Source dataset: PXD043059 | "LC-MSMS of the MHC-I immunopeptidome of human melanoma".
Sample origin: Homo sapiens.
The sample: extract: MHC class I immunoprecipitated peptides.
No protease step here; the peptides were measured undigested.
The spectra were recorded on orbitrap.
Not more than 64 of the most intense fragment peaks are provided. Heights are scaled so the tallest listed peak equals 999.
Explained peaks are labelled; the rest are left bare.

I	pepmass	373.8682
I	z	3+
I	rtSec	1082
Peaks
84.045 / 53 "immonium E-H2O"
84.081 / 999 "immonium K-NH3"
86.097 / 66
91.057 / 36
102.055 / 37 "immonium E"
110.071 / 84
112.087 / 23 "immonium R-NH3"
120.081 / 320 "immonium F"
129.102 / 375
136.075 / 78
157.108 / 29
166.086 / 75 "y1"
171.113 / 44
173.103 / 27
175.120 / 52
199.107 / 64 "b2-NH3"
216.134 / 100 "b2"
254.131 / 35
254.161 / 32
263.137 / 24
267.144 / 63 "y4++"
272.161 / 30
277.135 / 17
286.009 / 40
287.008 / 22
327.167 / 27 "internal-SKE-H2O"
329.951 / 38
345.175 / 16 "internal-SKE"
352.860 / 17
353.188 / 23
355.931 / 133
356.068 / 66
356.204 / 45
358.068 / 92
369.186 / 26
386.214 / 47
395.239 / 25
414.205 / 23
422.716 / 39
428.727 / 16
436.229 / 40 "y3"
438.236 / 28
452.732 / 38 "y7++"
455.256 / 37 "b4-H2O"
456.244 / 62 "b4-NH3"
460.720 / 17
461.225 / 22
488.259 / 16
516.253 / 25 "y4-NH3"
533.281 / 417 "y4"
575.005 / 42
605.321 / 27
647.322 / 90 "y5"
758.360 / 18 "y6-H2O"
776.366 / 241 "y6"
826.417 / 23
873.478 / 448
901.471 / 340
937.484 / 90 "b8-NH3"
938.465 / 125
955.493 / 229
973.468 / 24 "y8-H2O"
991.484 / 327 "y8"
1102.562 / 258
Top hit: KSKENPRNF
ID confidence: 99%
Modified residues: none
Explained intensity: 50%
Bonds covered: 7 of 8
From protein: Transgelin-2 (TAGLN2, P37802)
Precursor neutral mass: 1118.583 Da